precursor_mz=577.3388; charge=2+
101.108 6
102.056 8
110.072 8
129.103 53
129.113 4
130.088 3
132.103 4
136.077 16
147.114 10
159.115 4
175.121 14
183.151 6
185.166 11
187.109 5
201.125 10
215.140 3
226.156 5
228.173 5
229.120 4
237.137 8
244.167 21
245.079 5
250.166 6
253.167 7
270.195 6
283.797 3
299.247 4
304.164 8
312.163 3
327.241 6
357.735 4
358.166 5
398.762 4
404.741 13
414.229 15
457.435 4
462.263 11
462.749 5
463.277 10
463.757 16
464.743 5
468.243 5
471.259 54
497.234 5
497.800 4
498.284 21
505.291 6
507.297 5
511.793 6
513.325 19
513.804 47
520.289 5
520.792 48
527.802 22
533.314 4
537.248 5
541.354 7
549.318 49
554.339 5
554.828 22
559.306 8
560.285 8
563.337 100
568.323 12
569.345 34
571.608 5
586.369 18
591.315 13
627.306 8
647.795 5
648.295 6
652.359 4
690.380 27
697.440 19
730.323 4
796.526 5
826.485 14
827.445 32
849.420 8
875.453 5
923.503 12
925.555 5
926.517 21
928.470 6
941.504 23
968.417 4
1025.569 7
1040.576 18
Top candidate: KVVHVELSSR
How sure: very high
Modified residues: none
Precursor mass error: +1.3 ppm
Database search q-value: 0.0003
Organism: Acididesulfobacillus acetoxydans
Observed mass: 1152.663 Da
Order taken from the database: L7-S9
Interpreted peaks:
- 101.108: a1
- 102.056: E immonium
- 110.072: H immonium
- 175.121: y1
- 228.173: b2
- 299.247: a3
- 327.241: b3
- 414.229: y7++
- 462.263: y4
- 463.757: y8++
- 591.315: y5
- 690.380: y6
- 827.445: y7
- 926.517: y8
- 1025.569: y9

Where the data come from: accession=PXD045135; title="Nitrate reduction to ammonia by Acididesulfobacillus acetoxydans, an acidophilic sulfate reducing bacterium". The specimen is from Acididesulfobacillus acetoxydans. The sample: strain: DSM 29876; material: cells; medium: anoxic basal medium with glycerol and yeast extract; time: mid-exponential phase; treatment: nitrate as electron acceptor (20 mM nitrate). Peptides were generated by digestion with trypsin. The fragmentation method was HCD, and the measurements were made on Orbitrap Exploris 480.